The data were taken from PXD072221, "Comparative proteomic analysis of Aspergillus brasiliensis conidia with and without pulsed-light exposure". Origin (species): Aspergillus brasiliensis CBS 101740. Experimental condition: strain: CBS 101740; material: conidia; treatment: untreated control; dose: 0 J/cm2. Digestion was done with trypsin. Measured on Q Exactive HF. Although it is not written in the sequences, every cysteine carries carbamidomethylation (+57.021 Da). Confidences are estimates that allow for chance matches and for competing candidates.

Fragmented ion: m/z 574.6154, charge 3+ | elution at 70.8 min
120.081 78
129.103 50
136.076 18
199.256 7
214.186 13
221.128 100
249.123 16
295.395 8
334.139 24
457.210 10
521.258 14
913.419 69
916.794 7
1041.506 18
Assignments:
913.419 → y6
457.210 → y6++
1041.506 → y7 +K
521.258 → y7++
249.123 → b2 +TF
221.128 → a2
334.139 → FAD internal
120.081 → imm F
136.076 → imm Y
ID: TFADFVKPEYWYR
Match probability: 90%
Mods: none; Formula: C85H112N18O21; Precursor error: -0.3 ppm; Bonds covered: 3 of 12; Protein's organism: Aspergillus brasiliensis; Precursor neutral mass: 1720.824 Da; Order not shown by the fragments: T1-F2, A3-V6, P8-R13